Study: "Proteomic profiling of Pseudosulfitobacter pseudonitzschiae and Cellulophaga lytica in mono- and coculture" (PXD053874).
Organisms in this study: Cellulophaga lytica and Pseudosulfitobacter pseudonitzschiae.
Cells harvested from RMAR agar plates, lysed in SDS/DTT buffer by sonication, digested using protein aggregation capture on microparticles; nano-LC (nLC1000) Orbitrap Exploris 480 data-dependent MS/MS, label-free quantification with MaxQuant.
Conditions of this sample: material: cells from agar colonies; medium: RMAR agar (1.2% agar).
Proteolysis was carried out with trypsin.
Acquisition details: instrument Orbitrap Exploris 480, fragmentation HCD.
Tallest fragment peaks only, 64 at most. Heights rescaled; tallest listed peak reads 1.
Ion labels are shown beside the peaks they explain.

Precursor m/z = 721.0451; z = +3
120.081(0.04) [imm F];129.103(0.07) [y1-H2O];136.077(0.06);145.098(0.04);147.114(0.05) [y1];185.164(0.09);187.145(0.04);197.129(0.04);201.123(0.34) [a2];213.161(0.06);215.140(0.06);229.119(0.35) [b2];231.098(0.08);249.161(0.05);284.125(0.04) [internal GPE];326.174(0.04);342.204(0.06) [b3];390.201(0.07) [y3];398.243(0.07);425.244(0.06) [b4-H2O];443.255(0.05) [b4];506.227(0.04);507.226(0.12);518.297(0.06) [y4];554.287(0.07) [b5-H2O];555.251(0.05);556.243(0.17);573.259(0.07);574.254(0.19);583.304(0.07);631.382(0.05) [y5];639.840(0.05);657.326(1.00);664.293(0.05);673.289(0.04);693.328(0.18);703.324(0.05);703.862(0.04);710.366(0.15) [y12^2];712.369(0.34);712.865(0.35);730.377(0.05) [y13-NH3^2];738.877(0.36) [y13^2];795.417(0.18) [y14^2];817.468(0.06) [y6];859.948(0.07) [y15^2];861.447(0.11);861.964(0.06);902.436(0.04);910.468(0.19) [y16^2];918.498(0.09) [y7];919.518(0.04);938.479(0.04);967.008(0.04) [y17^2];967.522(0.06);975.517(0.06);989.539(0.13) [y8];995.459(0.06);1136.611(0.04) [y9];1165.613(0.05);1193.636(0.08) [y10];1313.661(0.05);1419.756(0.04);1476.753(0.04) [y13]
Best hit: DLLTELGPEGFATWLKNEK, 0.99
PTMs: none | Backbone bonds with an ion: 15 of 18 | Protein's organism: Cellulophaga lytica | Neutral mass: 2160.113 Da